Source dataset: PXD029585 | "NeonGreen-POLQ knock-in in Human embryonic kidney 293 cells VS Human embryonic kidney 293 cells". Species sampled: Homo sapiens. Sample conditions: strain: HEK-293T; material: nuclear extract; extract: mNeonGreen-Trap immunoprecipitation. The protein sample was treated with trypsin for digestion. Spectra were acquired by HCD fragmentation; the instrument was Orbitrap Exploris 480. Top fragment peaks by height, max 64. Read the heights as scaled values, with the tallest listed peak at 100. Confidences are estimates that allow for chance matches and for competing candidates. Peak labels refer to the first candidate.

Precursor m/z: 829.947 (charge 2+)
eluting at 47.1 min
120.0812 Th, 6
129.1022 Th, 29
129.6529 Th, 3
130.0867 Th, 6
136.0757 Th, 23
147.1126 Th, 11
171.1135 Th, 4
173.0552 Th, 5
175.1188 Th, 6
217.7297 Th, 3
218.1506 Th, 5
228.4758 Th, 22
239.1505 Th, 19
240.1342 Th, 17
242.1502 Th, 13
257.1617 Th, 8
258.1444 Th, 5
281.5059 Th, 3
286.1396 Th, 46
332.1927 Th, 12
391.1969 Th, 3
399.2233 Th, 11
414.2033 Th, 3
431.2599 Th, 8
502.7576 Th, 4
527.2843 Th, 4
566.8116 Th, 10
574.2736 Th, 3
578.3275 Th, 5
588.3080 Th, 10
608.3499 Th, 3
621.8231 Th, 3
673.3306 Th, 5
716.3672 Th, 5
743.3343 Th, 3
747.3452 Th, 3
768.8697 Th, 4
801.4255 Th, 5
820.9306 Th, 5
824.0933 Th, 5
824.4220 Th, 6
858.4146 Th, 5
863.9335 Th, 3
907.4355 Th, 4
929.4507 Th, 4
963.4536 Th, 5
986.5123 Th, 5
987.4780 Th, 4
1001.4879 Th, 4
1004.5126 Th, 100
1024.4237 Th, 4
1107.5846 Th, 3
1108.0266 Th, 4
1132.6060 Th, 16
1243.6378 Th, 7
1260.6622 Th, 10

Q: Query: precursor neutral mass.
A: Multiplying (m/z − 1.00728) by 2 gives a neutral mass of 1657.879 Da.

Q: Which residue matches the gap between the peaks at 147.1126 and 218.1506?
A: With a residue mass of 71.0371, alanine (A) matches the gap of 71.0380.

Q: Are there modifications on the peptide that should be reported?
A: Modifications to report: none.

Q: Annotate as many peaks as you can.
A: y1 (147.1126), y2 (218.1506), y4 (332.1927), y5 (431.2599), y6 (578.3275), y11 (1004.5126), y11^2+ (502.7576), y12 (1132.6060), y12^2+ (566.8116), y13 (1260.6622), b2 (173.0552), b3 (286.1396), b4 (399.2233), b5 (527.2843), y1-H2O (129.1022), y1-NH3 (130.0867), y3-H2O (257.1617), y11-H2O (986.5123), y11-NH3 (987.4780), y13-NH3 (1243.6378), a3 (258.1444), precursor-H2O^2+ (820.9306), internal GL (171.1135), internal IQ (242.1502), Imm-F (120.0812)

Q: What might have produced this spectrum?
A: DGLIQKPGSNAFVGGAK
Conf.: 99%
Runners-up: -